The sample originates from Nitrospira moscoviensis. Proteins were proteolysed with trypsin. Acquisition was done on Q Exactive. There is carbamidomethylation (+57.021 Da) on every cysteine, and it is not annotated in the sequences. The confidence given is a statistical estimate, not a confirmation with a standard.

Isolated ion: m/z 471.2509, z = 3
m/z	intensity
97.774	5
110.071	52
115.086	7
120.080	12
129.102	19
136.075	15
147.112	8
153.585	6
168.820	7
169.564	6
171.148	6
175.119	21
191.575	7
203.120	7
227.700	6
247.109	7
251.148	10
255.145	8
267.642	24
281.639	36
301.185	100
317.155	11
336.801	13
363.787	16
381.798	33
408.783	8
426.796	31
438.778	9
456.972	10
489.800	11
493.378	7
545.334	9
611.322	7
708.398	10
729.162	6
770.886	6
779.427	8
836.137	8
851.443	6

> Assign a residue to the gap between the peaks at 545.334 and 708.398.
Peak-to-peak difference 163.064; matches tyrosine (Y), residue mass 163.063.

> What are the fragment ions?
immonium H	110.071
immonium Y	136.075
y1	175.119
b2	251.148
b5++	281.639
b6++	317.155
y5	545.334
y6	708.398
y7	779.427

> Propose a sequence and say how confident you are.
HLSSHAAYGSLLR
ID confidence: 99%
Lower-ranked matches: nothing close

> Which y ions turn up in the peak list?
y1, y5, y6 and y7.

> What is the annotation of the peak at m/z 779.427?
It is y7 at m/z 779.427: the last 7 residues (AYGSLLR), charge 1+.

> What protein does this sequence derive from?
HTH cro/C1-type domain-containing protein (NITMOv2_0121, A0A0K2GKA1), residues 119 to 131.